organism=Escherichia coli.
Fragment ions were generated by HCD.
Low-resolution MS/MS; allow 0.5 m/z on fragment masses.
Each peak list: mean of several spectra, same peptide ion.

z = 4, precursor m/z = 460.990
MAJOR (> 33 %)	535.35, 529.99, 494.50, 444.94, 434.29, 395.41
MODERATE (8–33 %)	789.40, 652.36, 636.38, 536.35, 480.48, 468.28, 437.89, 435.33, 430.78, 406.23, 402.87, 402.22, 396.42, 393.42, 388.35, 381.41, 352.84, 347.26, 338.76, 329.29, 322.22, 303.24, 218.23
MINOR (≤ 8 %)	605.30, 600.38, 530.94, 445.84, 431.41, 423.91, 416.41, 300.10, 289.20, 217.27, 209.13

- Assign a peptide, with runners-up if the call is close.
  1. LAHAMGAHVVAFTTSEAK [almost certain]

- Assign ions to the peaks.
  y_2 at 218.23; b_3 at 322.22; y_3 at 347.26; b_4 at 393.42; b_8++ at 395.41; b_12+++ at 402.87; y_4-H2O at 416.41; y_4 at 434.29; y_4 isotope at 435.33; b_9++ at 444.94; y_9-H2O++ at 468.28; b_10++ at 494.50; b_11++ at 529.99; y_5 at 535.35; y_5 isotope at 536.35; y_6 at 636.38; b_7 at 652.36; b_8 at 789.40

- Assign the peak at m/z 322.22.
  What appears at m/z 322.22 is b_3, namely the first 3 residues (LAH), charge 1+.

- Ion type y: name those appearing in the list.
  y2, y3, y4, y5 and y6.

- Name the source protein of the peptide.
  Aldehyde reductase YahK (yahK, P75691), residues 193 to 210.

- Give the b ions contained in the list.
  b3, b4, b7, b8, b9, b10, b11 and b12.